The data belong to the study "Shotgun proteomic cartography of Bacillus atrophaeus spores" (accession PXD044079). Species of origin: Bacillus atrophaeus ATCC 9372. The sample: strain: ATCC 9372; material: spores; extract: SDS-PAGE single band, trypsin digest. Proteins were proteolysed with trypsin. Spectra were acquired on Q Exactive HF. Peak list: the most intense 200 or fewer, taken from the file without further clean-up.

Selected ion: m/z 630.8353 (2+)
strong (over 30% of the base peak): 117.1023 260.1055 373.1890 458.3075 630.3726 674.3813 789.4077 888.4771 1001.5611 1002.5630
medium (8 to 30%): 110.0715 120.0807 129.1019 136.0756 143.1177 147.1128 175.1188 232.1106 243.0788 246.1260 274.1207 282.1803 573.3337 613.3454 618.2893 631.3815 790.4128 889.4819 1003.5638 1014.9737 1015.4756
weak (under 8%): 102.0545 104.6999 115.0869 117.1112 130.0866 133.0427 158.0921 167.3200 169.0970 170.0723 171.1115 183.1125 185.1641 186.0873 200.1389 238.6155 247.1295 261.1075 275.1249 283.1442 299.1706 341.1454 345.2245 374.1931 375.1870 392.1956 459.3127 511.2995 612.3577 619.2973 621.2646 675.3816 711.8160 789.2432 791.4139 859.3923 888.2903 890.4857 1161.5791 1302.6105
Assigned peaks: 175.12 (y1); 345.22 (y3); 458.31 (y4); 573.33 (y5); 674.38 (y6); 789.41 (y7); 888.48 (y8); 1001.56 (y9); 260.11 (b2); 373.19 (b3); 158.09 (y1-NH3); 232.11 (a2); 143.12 (internal-IG-CO); 171.11 (internal-IG); 246.13 (internal-C(+57.02)L-CO); 274.12 (internal-C(+57.02)L); 133.04 (imm C(cam)); 247.13 (internal-C(+57.02)L-CO M+1); 261.11 (b2 M+1); 275.12 (internal-C(+57.02)L M+1); 374.19 (b3 M+1); 459.31 (y4 M+1); 675.38 (y6 M+1); 790.41 (y7 M+1); 791.41 (y7 M+2); 889.48 (y8 M+1); 890.49 (y8 M+2); 1002.56 (y9 M+1); 1003.56 (y9 M+2)
Ranked matches:
* VC(+57.02)LVDTDIGLR, probability 99%
Chemical formula: C53H93N15O18S; Calculated monoisotopic mass: 1259.6544 Da; Precursor mass error: +1.3 ppm; Bonds covered: 8 of 10; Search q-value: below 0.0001; Source protein: Septum site-determining protein MinD (BATR1942_11760, A0ABN3ZBF1); Residues: 34-44; Organism: Bacillus atrophaeus; Precursor neutral mass: 1259.656 Da